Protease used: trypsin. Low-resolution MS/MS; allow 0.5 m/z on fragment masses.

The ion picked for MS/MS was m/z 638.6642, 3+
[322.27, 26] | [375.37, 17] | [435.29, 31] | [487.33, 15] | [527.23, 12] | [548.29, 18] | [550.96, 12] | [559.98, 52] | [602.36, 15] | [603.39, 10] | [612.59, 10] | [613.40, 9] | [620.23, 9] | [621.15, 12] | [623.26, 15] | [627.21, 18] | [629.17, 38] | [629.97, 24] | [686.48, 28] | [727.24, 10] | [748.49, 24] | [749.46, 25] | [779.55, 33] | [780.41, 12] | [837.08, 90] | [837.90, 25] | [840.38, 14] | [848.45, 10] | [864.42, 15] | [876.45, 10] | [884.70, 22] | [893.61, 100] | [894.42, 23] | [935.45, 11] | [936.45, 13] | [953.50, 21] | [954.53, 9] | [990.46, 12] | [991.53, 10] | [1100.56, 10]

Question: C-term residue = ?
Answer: Lysine, K.

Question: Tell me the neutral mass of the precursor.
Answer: Evaluating 3 × (m/z − 1.00728) gives 1912.971 Da.

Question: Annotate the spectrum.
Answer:
* 487.33 = y(4)+
* 602.36 = y(5)+ +D
* 749.46 = y(6)+ +F
* 375.37 = y(6)++
* 864.42 = y(7)+ +D
* 935.45 = y(8)+ +A
* 686.48 = y(12)++
* 779.55 = y(14)++ +SV
* 837.08 = y(15)++ +D
* 893.61 = y(16)++ +I
* 848.45 = b(8)+
* 884.70 = b(16)++ or y(16)-H2O++

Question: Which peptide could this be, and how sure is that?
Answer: KIDSVFGTMADFDALRK, confident, 99%

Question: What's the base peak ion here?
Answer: m/z: 893.61 | Ion: y(16)++ | Description: the last 16 residues (IDSVFGTMADFDALRK), charge 2+